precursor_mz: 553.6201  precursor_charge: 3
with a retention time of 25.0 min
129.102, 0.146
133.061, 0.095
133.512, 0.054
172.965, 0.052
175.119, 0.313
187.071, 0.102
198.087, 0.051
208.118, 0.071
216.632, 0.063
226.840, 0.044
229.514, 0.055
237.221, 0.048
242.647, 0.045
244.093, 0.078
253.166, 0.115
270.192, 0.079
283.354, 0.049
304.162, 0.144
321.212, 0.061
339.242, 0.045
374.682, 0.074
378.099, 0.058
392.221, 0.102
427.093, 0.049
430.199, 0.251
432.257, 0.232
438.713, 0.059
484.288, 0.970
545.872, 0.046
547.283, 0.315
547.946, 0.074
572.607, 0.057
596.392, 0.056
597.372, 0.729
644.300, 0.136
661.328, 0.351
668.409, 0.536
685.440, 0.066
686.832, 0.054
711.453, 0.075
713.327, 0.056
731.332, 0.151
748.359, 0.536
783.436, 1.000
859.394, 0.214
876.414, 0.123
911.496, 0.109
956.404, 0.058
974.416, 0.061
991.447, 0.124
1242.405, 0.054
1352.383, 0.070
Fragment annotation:
mz,ion
175.12,y1 +R
304.16,y2 +E
432.26,y3 +K
216.63,y3(2+)
547.28,y4 +D
661.33,y5 +N
748.36,y6 +S
374.68,y6(2+)
876.41,y7 +Q
438.71,y7(2+)
991.45,y8 +D
270.19,b2 +IR
484.29,b4 +VD
242.65,b4(2+)
597.37,b5 +I
668.41,b6 +A
783.44,b7 +D
392.22,b7(2+)
911.50,b8 +Q
208.12,y3-NH3(2+)
644.30,y5-NH3
731.33,y6-NH3
859.39,y7-NH3
430.20,y7-NH3(2+)
974.42,y8-NH3
253.17,b2-NH3
547.95,prec-NH3(3+)
187.07,AD internal
244.09,DQ internal
Candidate peptides:
#1 IRVDIADQSNDKER, near certain, 99%
Theoretical neutral mass: 1657.8384 Da
Error: +0.1 ppm
Bond coverage: 11 of 13
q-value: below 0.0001
Measured neutral mass: 1657.838 Da
Order not shown by the fragments: I1-R2, V3-D4

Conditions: Species sampled: Dicentrarchus labrax. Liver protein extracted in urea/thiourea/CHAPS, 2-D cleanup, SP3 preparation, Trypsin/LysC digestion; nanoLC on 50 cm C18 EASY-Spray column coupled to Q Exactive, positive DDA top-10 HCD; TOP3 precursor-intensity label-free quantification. Conditions of this sample: material: liver; time: 85 days of feeding. Digest: trypsin. The instrument in this experiment was Q Exactive.